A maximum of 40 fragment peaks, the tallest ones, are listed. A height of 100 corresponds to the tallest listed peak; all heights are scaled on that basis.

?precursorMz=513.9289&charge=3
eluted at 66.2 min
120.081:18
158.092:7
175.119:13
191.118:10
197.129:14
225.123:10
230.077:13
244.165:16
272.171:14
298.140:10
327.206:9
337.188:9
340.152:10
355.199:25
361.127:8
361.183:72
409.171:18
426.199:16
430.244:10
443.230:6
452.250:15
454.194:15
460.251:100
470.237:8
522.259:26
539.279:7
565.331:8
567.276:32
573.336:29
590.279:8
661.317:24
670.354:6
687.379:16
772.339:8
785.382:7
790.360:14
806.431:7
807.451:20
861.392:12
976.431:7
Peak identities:
- 244.165: y2
- 337.188: b4-H2O
- 355.199: b4
- 430.244: y3
- 452.250: b5
- 565.331: b6
- 590.279: y4
- 661.317: y5
- 772.339: y6-H2O
- 790.360: y6
- 861.392: y7
Potential peptides: {"PGSLPLNAEAC[+57.0215]WPK": "90%"}
Mass error: +6.3 ppm
Intensity explained: 22%
Bond coverage: 9 of 13
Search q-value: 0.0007
Observed mass: 1538.765 Da
Stretches of unproven order: P1-L4, P13-K14

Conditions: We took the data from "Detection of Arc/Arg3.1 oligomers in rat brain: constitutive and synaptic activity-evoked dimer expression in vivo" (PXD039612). The sample material stems from Rattus norvegicus. Proteolytic enzyme: trypsin. Spectra from Orbitrap Exploris 480, fragmentation method HCD.